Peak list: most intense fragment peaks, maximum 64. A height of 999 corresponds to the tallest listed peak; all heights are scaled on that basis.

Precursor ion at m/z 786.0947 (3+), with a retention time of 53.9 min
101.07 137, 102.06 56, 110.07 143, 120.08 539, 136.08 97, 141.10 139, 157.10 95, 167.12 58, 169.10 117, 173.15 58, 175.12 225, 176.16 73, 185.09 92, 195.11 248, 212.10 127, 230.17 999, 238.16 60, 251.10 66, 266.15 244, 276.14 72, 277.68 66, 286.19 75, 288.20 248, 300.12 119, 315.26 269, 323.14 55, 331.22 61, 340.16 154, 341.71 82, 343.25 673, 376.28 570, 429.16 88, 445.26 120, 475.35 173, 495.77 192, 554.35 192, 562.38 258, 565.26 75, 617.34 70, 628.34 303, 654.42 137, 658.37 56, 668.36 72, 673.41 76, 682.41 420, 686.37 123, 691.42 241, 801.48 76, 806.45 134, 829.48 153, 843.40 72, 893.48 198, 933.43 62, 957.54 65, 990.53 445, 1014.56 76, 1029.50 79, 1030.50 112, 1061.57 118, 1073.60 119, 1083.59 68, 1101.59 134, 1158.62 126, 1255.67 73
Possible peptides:
1) [TMT6plex]-IPNQFQGSPPAPSDESVK[TMT6plex]: confident
Calculated monoisotopic mass: 2355.2476 Da
Error: +6.2 ppm
Explained intensity: 81%
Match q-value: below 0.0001
From protein: Heme-binding protein 1 (Hebp1, Q9R257)
Position in protein: 104-121
Species: Mus musculus
Observed mass: 2355.262 Da
Peak assignments:
ion	m/z
tag ion	230.17
b(1)+	343.25
y(1)+	376.28
imm(F)	120.08
y(7)+	990.53
b(4)+	682.41
y(10)++	628.34
a(1)+	315.26
y(3)+	562.38
internal-PP	195.11
internal-PPA	266.15
y(4)+	691.42
y(6)+	893.48
b(3)+	554.35
y(7)++	495.77
y(2)+	475.35
internal-PNQ	340.16
b(5)+	829.48
internal-PA-CO	141.10
a(4)+	654.42
imm(Q)	101.07
b(8)+	1101.59
y(5)+	806.45
internal-PN	212.10
y(9)+	1158.62
internal-PSD	300.12
a(8)+	1073.60
y(8)+	1061.57
internal-PA	169.10
internal-SP-CO	157.10
internal-SP	185.09
internal-PSDE	429.16
y(4)-H2O+	673.41
a(5)+	801.48
b(7)+	1014.56
internal-PPAPSD	565.26
y(10)+	1255.67
internal-QF	276.14
b(8)-H2O+	1083.59
b(6)+	957.54
internal-PP-CO	167.12
imm(E)	102.06

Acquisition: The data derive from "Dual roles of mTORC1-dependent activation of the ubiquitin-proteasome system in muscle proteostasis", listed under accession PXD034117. Organism: Mus musculus. Sample conditions: material: skeletal muscle. The protein sample was treated with trypsin for digestion. Acquisition was done on Q Exactive HF.